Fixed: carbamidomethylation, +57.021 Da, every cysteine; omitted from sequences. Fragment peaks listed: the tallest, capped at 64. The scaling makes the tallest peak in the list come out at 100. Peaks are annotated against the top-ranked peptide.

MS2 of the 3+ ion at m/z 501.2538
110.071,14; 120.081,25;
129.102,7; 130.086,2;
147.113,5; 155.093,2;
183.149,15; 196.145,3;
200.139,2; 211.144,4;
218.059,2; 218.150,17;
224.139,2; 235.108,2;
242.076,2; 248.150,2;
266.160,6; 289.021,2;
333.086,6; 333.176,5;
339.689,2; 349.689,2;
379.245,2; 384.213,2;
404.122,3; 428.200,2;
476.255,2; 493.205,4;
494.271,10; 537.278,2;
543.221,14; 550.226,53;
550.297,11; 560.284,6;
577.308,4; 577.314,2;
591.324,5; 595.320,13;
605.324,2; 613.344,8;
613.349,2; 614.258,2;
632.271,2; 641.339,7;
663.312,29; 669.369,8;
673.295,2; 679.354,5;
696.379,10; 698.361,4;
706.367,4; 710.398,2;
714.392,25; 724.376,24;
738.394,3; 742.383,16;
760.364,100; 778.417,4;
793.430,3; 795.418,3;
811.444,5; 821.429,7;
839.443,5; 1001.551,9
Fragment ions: 147.113 is y_1; 218.150 is y_2; 333.176 is y_3; 493.205 is y_4; 550.226 is y_5; 663.312 is y_6; 760.364 is y_7; 266.160 is b_2; 379.245 is b_3; 494.271 is b_4; 641.339 is b_5; 742.383 is b_6; 839.443 is b_7; 129.102 is y_1-H2O; 130.086 is y_1-NH3; 200.139 is y_2-H2O; 248.150 is b_2-H2O; 724.376 is b_6-H2O; 821.429 is b_7-H2O; 613.344 is a_5; 714.392 is a_6; 811.444 is a_7; 183.149 is int PI-CO; 211.144 is int PI; 218.059 is int GC; 333.086 is int GCD; 404.122 is int GCDA; 543.221 is int PIGCD; 614.258 is int PIGCDA; 110.071 is imm(H); 120.081 is imm(F)
Sequence: HKLDFTPIGCDAK
Confidence: 99%
PTMs: only the fixed ones | Formula: C66H104N18O20S | Calculated monoisotopic mass: 1500.7395 Da | Mass error: +0.0 ppm | Stretches of unproven order: H1-K2

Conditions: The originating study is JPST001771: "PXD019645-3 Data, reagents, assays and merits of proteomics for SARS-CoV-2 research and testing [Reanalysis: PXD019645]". The study provides deep proteomes of cell line models used in SARS-CoV-2 research (Calu-3, Caco-2, ACE2-transfected A549, Vero E6) and follows proteome changes upon SARS-CoV-2 infection of Vero E6 cells. It also builds spectral libraries for DIA and PRM assays of viral proteins. Conditions of this sample: material: cells. The protein sample was treated with trypsin for digestion. Analysis was carried out on Orbitrap Fusion Lumos.